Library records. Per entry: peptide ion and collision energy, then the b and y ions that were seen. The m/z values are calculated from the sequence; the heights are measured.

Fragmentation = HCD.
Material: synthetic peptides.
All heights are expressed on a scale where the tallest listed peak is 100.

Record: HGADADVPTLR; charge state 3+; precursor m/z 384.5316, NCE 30
* 175.1190 -> 26 "y1"
* 195.0876 -> 16 "b2"
* 243.6554 -> 32 "y4++"
* 266.1248 -> 5 "b3"
* 288.2030 -> 7 "y2"
* 381.1517 -> 13 "b4"
* 389.2507 -> 25 "y3"
* 452.1888 -> 16 "b5"
* 486.3035 -> 100 "y4"
* 567.2158 -> 86 "b6"
* 585.3719 -> 2 "y5"
* 666.2842 -> 3 "b7"

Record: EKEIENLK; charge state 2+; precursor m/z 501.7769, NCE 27
* 147.1128 -> 100 "y1"
* 258.1448 -> 12 "b2"
* 260.1969 -> 14 "y2"
* 374.2398 -> 11 "y3"
* 387.1874 -> 17 "b3"
* 437.2556 -> 12 "y7++"
* 503.2824 -> 24 "y4"
* 616.3665 -> 31 "y5"
* 629.3141 -> 7 "b5"
* 745.4091 -> 56 "y6"

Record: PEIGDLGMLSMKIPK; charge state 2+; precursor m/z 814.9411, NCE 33
* 147.1128 -> 22 "y1"
* 227.1026 -> 82 "b2"
* 244.1656 -> 100 "y2"
* 340.1867 -> 17 "b3"
* 357.2496 -> 10 "y3"
* 397.2082 -> 5 "b4"
* 512.2351 -> 24 "b5"
* 616.3851 -> 4 "y5"
* 625.3192 -> 6 "b6"
* 693.3620 -> 7 "b13++"
* 701.8935 -> 5 "y13++"
* 703.4171 -> 6 "y6"
* 766.4147 -> 7 "y14++"
* 813.3811 -> 10 "b8"
* 816.5012 -> 8 "y7"
* 926.4652 -> 10 "b9"
* 947.5417 -> 5 "y8"
* 1004.5631 -> 16 "y9"
* 1013.4972 -> 7 "b10"
* 1117.6472 -> 11 "y10"
* 1144.5377 -> 8 "b11"
* 1232.6741 -> 5 "y11"
* 1272.6327 -> 14 "b12"
* 1289.6956 -> 18 "y12"
* 1385.7167 -> 19 "b13"
* 1402.7797 -> 12 "y13"

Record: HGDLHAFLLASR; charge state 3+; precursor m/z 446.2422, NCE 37
* 175.1190 -> 21 "y1"
* 195.0876 -> 10 "b2"
* 262.1510 -> 6 "y2"
* 280.6324 -> 100 "b5++"
* 310.1146 -> 48 "b3"
* 316.1510 -> 38 "b6++"
* 333.1881 -> 20 "y3"
* 389.6852 -> 7 "b7++"
* 423.1987 -> 79 "b4"
* 446.2722 -> 40 "y4"
* 457.7640 -> 2 "y8++"
* 559.3562 -> 34 "y5"
* 560.2576 -> 11 "b5"
* 600.3302 -> 1 "y11++"
* 631.2947 -> 6 "b6"
* 706.4246 -> 28 "y6"
* 777.4617 -> 21 "y7"
* 914.5207 -> 1 "y8"

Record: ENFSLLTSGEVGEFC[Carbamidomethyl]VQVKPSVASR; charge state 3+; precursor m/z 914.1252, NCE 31
* 175.1190 -> 16 "y1"
* 244.0928 -> 31 "b2"
* 262.1510 -> 5 "y2"
* 333.1881 -> 8 "y3"
* 391.1612 -> 13 "b3"
* 478.1932 -> 5 "b4"
* 591.2773 -> 8 "b5"
* 615.8348 -> 5 "y11++"
* 616.3413 -> 100 "y6"
* 689.3690 -> 11 "y12++"
* 704.3614 -> 12 "b6"
* 744.4363 -> 39 "y7"
* 753.8903 -> 7 "y13++"
* 782.4011 -> 32 "y14++"
* 831.9352 -> 25 "y15++"
* 843.5047 -> 13 "y8"
* 892.4411 -> 6 "b8"
* 896.4565 -> 16 "y16++"
* 924.9673 -> 35 "y17++"
* 968.4833 -> 44 "y18++"
* 971.5632 -> 29 "y9"
* 1019.0071 -> 57 "y19++"
* 1070.6317 -> 8 "y10"
* 1075.5492 -> 34 "y20++"
* 1175.6072 -> 14 "y22++"
* 1230.6624 -> 17 "y11"
* 1377.7307 -> 13 "y12"
* 1563.7948 -> 18 "y14"

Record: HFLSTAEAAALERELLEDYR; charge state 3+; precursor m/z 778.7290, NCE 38
* 175.1190 -> 12 "y1"
* 285.1346 -> 41 "b2"
* 338.1823 -> 100 "y2"
* 398.2187 -> 3 "b3"
* 429.2112 -> 1 "b8++"
* 453.2092 -> 4 "y3"
* 485.2507 -> 1 "b4"
* 547.2855 -> 3 "y8++"
* 582.2518 -> 2 "y4"
* 657.3355 -> 1 "b6"
* 668.3488 -> 1 "y10++"
* 695.3359 -> 2 "y5"
* 703.8674 -> 1 "y11++"
* 739.3859 -> 1 "y12++"
* 774.9045 -> 4 "y13++"
* 786.3781 -> 1 "b7"
* 808.4199 -> 2 "y6"
* 839.4258 -> 2 "y14++"
* 857.4152 -> 1 "b8"
* 874.9443 -> 2 "y15++"
* 925.4681 -> 2 "y16++"
* 928.4523 -> 1 "b9"
* 937.4625 -> 2 "y7"
* 968.9842 -> 9 "y17++"
* 999.4894 -> 2 "b10"
* 1025.5262 -> 14 "y18++"
* 1093.5636 -> 1 "y8"
* 1099.0604 -> 8 "y19++"

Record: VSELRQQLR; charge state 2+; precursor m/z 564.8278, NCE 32
* 175.1190 -> 53 "y1"
* 187.1077 -> 12 "b2"
* 272.6637 -> 1 "y4++"
* 288.2030 -> 8 "y2"
* 316.1503 -> 7 "b3"
* 350.7143 -> 4 "y5++"
* 407.2563 -> 100 "y6++"
* 416.2616 -> 7 "y3"
* 421.2299 -> 4 "b7++"
* 429.2344 -> 3 "b4"
* 471.7776 -> 5 "y7++"
* 515.2936 -> 9 "y8++"
* 544.3202 -> 30 "y4"
* 585.3355 -> 9 "b5"
* 713.3940 -> 5 "b6"
* 841.4526 -> 15 "b7"
* 954.5367 -> 25 "b8"

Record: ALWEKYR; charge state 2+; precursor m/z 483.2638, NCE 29
* 175.1190 -> 8 "y1"
* 185.1284 -> 15 "b2"
* 338.1823 -> 10 "y2"
* 371.2078 -> 4 "b3"
* 391.2032 -> 74 "y5++"
* 447.7452 -> 26 "y6++"
* 466.2773 -> 30 "y3"
* 500.2504 -> 2 "b4"
* 595.3198 -> 60 "y4"
* 781.3992 -> 100 "y5"
* 894.4832 -> 3 "y6"

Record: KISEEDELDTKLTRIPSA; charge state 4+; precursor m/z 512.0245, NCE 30
* 177.0870 -> 6 "y2"
* 242.1863 -> 13 "b2"
* 274.1397 -> 27 "y3"
* 294.1554 -> 3 "b5++"
* 329.2183 -> 7 "b3"
* 387.2238 -> 3 "y4"
* 405.5750 -> 5 "y11+++"
* 416.1902 -> 2 "b7++"
* 443.2794 -> 14 "y8++"
* 458.2609 -> 34 "b4"
* 493.8033 -> 41 "y9++"
* 543.3250 -> 9 "y5"
* 551.3168 -> 100 "y10++"
* 553.6247 -> 5 "b14+++"
* 587.3035 -> 20 "b5"
* 591.3194 -> 3 "b15+++"
* 607.8588 -> 90 "y11++"
* 644.3726 -> 25 "y6"
* 652.6810 -> 14 "b17+++"
* 672.3801 -> 36 "y12++"
* 702.3304 -> 37 "b6"
* 729.8936 -> 37 "y13++"
* 757.4567 -> 29 "y7"
* 794.4149 -> 4 "y14++"
* 831.3730 -> 30 "b7"
* 885.5516 -> 3 "y8"
* 986.5993 -> 2 "y9"
* 1101.6262 -> 2 "y10"